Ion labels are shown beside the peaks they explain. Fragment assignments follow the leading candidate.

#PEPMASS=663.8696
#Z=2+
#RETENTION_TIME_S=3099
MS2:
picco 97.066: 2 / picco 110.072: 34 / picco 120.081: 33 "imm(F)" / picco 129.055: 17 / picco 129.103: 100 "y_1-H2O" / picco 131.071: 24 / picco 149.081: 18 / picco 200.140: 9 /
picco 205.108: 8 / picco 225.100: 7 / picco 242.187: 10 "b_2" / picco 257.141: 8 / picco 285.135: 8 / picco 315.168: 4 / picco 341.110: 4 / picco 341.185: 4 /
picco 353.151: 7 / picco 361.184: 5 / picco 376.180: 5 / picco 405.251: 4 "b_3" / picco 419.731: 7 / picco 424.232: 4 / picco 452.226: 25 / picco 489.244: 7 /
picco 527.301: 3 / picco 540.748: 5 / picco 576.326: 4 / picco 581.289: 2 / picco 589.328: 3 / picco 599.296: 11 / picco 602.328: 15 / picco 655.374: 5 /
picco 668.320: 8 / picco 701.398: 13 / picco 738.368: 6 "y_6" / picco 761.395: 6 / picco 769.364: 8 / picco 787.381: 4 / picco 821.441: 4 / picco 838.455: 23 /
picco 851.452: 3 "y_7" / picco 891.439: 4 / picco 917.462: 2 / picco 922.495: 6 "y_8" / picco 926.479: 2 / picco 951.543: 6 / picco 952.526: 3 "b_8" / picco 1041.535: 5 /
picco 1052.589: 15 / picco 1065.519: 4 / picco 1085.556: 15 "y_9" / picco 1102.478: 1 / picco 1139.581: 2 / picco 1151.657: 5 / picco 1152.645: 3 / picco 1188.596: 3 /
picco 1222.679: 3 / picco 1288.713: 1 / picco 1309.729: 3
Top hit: LKYALTFDEVK (prob. 0.90)
PTMs: none
Monoisotopic mass: 1325.7231 Da
Precursor mass error: +1.2 ppm
From protein: 40S ribosomal protein S4 (PF3D7_1105400, Q8IIU8)
Species: Plasmodium falciparum
Measured neutral mass: 1325.725 Da
Order not shown by the fragments: L1-K2, T6-D8, E9-K11

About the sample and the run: Taxonomy: Plasmodium falciparum 3D7. Recorded for this sample: strain: 3D7. Proteins were proteolysed with trypsin. Mass spectrometer Q Exactive HF-X, fragmentation HCD.